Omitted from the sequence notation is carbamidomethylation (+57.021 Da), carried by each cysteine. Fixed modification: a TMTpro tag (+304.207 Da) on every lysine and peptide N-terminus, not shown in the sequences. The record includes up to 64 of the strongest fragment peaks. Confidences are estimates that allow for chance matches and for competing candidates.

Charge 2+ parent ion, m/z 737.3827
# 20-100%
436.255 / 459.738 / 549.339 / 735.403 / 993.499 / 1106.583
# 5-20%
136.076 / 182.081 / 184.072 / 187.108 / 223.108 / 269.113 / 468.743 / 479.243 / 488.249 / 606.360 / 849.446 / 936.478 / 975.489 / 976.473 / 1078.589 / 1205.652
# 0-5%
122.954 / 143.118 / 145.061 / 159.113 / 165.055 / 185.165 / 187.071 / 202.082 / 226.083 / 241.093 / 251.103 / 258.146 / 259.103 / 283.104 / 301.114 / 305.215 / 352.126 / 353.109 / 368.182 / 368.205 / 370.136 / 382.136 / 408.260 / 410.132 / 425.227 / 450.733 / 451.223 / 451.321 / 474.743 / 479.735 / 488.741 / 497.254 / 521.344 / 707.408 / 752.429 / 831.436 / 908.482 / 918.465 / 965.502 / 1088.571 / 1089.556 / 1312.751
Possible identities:
1) MIGENSGLVSY, confident
Formula: C58[13C]7H105N13[15N]2O21S; Calculated mass: 1472.7506 Da; Bonds covered: 10 of 10; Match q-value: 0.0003; Organism: Mus musculus; Precursor neutral mass: 1472.751 Da; Specificity: one end was not made by the enzyme; Residues the ladder does not order: none
Fragment annotation:
* 993.499 = b7
* 1106.583 = b8
* 549.339 = b2
* 735.403 = b4
* 436.255 = b1
* 269.113 = y2
* 182.081 = y1
* 606.360 = b3
* 1078.589 = a8
* 849.446 = b5
* 975.489 = b7-H2O
* 936.478 = b6
* 187.108 = VS internal
* 184.072 = NS-H2O internal
* 1205.652 = b9
* 136.076 = imm(Y)
* 976.473 = b7-NH3
* 187.071 = GE internal
* 159.113 = VS-CO internal
* 707.408 = a4
* 1089.556 = b8-NH3
* 408.260 = a1
* 241.093 = NSG-H2O internal
* 301.114 = GEN internal
* 283.104 = GEN-H2O internal
* 251.103 = y2-H2O
* 908.482 = a6
* 202.082 = NS internal
* 305.215 = tag ion
* 965.502 = a7
* 918.465 = b6-H2O
* 368.182 = y3
* 258.146 = SGL internal
* 521.344 = a2
* 831.436 = b5-H2O
* 259.103 = NSG internal
* 1088.571 = b8-H2O
* 145.061 = SG internal

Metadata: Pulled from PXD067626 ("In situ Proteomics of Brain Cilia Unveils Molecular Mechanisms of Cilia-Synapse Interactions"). Derived from Mus musculus. Recorded for this sample: extract: streptavidin-enriched biotinylated proteins; fraction: fraction 5. The protease used was trypsin. Fragmentation was done with HCD.